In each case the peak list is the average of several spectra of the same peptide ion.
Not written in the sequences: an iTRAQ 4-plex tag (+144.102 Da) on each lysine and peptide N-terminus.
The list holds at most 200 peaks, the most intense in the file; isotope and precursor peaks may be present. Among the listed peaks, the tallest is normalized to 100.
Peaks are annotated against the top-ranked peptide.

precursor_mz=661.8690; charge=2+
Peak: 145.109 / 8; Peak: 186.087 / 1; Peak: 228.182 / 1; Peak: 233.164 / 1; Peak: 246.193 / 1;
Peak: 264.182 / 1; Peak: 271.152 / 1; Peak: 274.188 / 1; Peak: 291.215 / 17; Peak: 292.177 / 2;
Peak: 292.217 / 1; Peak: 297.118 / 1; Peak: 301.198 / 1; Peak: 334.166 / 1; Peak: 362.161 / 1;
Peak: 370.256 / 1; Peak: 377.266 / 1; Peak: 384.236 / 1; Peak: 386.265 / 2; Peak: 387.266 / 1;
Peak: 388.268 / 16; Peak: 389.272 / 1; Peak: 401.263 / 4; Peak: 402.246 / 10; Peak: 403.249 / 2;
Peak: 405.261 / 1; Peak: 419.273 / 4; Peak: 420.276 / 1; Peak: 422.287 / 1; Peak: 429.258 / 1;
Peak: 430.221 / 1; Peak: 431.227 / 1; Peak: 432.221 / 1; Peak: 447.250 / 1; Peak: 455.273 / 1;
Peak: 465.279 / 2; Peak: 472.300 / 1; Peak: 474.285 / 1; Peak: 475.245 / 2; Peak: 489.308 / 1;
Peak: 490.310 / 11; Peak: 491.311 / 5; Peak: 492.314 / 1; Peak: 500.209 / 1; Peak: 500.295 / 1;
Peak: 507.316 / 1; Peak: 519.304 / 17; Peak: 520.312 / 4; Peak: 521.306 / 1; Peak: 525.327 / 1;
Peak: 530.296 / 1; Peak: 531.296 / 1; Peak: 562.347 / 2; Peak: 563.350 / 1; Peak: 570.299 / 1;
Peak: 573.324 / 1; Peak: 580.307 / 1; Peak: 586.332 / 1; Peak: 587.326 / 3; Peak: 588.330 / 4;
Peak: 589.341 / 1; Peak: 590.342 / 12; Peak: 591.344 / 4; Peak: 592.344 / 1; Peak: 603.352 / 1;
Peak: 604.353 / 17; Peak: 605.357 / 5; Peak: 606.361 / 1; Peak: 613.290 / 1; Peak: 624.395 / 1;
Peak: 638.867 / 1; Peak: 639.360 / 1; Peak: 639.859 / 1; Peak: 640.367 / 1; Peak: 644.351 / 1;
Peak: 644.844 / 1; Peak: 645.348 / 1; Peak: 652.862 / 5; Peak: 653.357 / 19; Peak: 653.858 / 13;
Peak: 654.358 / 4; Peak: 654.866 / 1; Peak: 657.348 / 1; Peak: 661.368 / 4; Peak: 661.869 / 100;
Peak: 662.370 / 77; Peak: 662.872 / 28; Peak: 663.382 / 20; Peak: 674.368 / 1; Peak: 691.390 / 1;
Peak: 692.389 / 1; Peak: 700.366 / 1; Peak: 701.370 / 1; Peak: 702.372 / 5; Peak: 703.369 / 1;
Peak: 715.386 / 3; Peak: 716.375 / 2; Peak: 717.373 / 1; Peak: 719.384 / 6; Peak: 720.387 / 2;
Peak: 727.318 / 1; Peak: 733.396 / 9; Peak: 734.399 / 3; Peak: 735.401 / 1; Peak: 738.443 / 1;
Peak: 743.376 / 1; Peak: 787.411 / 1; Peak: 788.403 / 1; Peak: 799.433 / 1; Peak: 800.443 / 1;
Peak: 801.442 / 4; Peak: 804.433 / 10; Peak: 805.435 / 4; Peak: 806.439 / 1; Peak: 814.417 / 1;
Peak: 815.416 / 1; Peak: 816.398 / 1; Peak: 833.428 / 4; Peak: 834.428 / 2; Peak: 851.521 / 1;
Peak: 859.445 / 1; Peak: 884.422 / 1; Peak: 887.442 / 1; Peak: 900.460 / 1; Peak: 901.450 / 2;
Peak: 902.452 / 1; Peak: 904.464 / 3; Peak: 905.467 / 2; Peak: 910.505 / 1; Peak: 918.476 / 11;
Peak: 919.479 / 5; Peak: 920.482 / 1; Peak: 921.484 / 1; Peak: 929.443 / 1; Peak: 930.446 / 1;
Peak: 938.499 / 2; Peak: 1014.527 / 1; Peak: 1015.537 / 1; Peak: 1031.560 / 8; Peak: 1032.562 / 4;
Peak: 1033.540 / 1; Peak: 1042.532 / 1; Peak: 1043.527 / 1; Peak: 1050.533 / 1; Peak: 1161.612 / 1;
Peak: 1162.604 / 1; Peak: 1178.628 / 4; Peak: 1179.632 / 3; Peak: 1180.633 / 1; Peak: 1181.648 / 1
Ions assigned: 145.109 [cleaved tag], 186.087 [internal NA], 264.182 [a1], 274.188 [y1-NH3], 291.215 [y1], 292.177 [b1], 292.217 [y1 iso1], 377.266 [a2], 401.263 [y2-H2O], 402.246 [y2-NH3], 403.249 [y2-NH3 iso1], 405.261 [b2], 419.273 [y2], 420.276 [y2 iso1], 472.300 [y3-H2O], 490.310 [y3], 491.311 [y3 iso1], 492.314 [y3 iso2], 519.304 [b3], 520.312 [b3 iso1], 521.306 [b3 iso2], 562.347 [a4], 563.350 [a4 iso1], 587.326 [y4-NH3], 590.342 [b4], 591.344 [b4 iso1], 592.344 [b4 iso2], 604.353 [y4], 605.357 [y4 iso1], 606.361 [y4 iso2], 652.862 [parent-H2O²⁺], 653.357 [parent-NH3²⁺], 653.858 [parent-NH3²⁺ iso1], 654.358 [parent-NH3²⁺ iso2], 654.866 [parent-NH3²⁺ iso3], 661.869 [parent²⁺], 662.370 [parent²⁺ iso1], 662.872 [parent²⁺ iso2], 663.382 [parent²⁺ iso3], 691.390 [a5], 692.389 [a5 iso1], 715.386 [y5-H2O], 716.375 [y5-NH3], 717.373 [y5-NH3 iso1], 719.384 [b5], 720.387 [b5 iso1], 733.396 [y5], 734.399 [y5 iso1], 735.401 [y5 iso2], 787.411 [y6-NH3], 788.403 [y6-NH3 iso1], 804.433 [y6], 805.435 [a6], 806.439 [a6 iso1], 816.398 [b6-NH3], 833.428 [b6], 834.428 [b6 iso1], 887.442 [b7-NH3], 900.460 [y7-H2O], 901.450 [y7-NH3], 902.452 [y7-NH3 iso1], 904.464 [b7], 905.467 [b7 iso1], 918.476 [y7], 919.479 [y7 iso1], 920.482 [y7 iso2], 921.484 [y7 iso3], 1031.560 [y8], 1032.562 [y8 iso1]
Rank 1: FLNAENAQK
Reliability: very high
Alternatives: none
Matched intensity: 83%; Residues the ladder does not order: none

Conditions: Organism(s): Plasmodium falciparum. Fragmentation by HCD.